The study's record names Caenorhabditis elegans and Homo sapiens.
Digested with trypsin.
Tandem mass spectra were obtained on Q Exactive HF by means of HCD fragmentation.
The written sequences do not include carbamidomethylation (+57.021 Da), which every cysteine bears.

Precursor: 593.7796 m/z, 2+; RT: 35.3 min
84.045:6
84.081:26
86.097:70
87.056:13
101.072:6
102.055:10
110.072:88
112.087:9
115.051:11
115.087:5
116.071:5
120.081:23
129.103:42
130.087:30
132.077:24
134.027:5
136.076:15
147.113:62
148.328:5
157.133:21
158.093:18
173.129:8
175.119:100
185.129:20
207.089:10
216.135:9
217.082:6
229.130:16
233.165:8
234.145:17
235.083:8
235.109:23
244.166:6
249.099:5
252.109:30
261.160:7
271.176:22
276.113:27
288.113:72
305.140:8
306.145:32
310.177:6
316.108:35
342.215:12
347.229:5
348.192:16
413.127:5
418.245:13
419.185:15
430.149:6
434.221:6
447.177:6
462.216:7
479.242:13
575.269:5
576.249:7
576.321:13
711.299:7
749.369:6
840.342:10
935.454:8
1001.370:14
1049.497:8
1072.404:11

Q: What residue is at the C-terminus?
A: Lysine (K)

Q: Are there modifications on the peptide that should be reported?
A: None to report.

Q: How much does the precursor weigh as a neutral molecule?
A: The calculation (m/z − 1.00728) × 2 returns 1185.545 Da.

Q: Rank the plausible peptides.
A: HNWGSEELSK
Chance of being right: 99%

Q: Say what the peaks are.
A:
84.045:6 immonium E-H2O
84.081:26 immonium K-NH3
86.097:70 immonium L/I
87.056:13 immonium N
101.072:6 unassigned
102.055:10 immonium E
110.072:88 immonium H
112.087:9 unassigned
115.051:11 unassigned
115.087:5 unassigned
116.071:5 unassigned
120.081:23 unassigned
129.103:42 y1-H2O+
130.087:30 y1-NH3+
132.077:24 unassigned
134.027:5 unassigned
136.076:15 unassigned
147.113:62 y1+
148.328:5 unassigned
157.133:21 unassigned
158.093:18 unassigned
173.129:8 unassigned
175.119:100 unassigned
185.129:20 unassigned
207.089:10 unassigned
216.135:9 y2-H2O+
217.082:6 unassigned
229.130:16 unassigned
233.165:8 unassigned
234.145:17 y2+
235.083:8 b2-NH3+
235.109:23 unassigned
244.166:6 unassigned
249.099:5 unassigned
252.109:30 b2+
261.160:7 unassigned
271.176:22 unassigned
276.113:27 unassigned
288.113:72 unassigned
305.140:8 unassigned
306.145:32 unassigned
310.177:6 unassigned
316.108:35 unassigned
342.215:12 unassigned
347.229:5 y3+
348.192:16 unassigned
413.127:5 unassigned
418.245:13 unassigned
419.185:15 unassigned
430.149:6 unassigned
434.221:6 unassigned
447.177:6 unassigned
462.216:7 unassigned
479.242:13 unassigned
575.269:5 unassigned
576.249:7 unassigned
576.321:13 unassigned
711.299:7 unassigned
749.369:6 y7+
840.342:10 unassigned
935.454:8 y8+
1001.370:14 unassigned
1049.497:8 y9+
1072.404:11 unassigned

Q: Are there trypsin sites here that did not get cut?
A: None present.

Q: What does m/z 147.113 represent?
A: m/z 147.113 = y1+; the last residue (K), charge 1+.